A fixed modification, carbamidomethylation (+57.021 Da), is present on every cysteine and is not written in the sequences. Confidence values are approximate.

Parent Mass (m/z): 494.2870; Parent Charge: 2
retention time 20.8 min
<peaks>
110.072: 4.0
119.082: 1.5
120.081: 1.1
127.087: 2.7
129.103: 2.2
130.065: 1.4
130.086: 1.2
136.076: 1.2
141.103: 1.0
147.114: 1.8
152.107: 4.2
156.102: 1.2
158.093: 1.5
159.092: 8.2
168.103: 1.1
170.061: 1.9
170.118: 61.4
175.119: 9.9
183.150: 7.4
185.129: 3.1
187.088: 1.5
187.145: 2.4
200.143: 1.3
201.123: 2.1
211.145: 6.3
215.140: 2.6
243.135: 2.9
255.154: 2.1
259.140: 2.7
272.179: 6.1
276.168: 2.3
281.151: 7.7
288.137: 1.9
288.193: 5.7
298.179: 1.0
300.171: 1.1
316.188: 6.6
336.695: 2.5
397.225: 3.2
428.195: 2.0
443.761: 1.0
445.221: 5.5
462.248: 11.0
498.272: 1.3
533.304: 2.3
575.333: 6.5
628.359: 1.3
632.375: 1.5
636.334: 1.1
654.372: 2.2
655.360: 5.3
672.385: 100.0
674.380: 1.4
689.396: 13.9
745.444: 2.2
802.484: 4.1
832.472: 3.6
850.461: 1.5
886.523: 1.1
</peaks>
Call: TK(hib)PIWTR
Probability: 90%
Modifications: hydroxyisobutyrylation on K2 | Precursor mass error: +4.6 ppm | Share of listed intensity explained: 58% | Bonds covered: 6 of 6 | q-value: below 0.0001 | Measured neutral mass: 986.559 Da
Assignments: 175.119: y_1, 276.168: y_2, 462.248: y_3, 575.333: y_4, 672.385: y_5, 336.695: y_5^2, 886.523: y_6, 443.761: y_6^2, 316.188: b_2, 158.093: y_1-17, 259.140: y_2-17, 445.221: y_3-17, 654.372: y_5-18, 655.360: y_5-17, 298.179: b_2-18, 255.154: b_4-17^2, 288.193: a_2, 183.150: PI-28 internal, 211.145: PI internal, 272.179: IW-28 internal, 288.137: WT internal, 300.171: IW internal, 397.225: PIW internal, 498.272: PIWT internal, 159.092: immonium W

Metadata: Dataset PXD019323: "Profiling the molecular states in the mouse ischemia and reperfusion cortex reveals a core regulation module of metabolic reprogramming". The sample under study is from Mus musculus. Brain tissue lysed in 8 M urea, reduced, alkylated, trypsin digested; lactylpeptides enriched with pan anti-lactyllysine antibody beads; nanoLC (EASY-nLC 1000, 15 cm C18) on Q Exactive Plus, DDA top 12. Digestion protease: trypsin. MS/MS on Q Exactive Plus, fragmentation by HCD.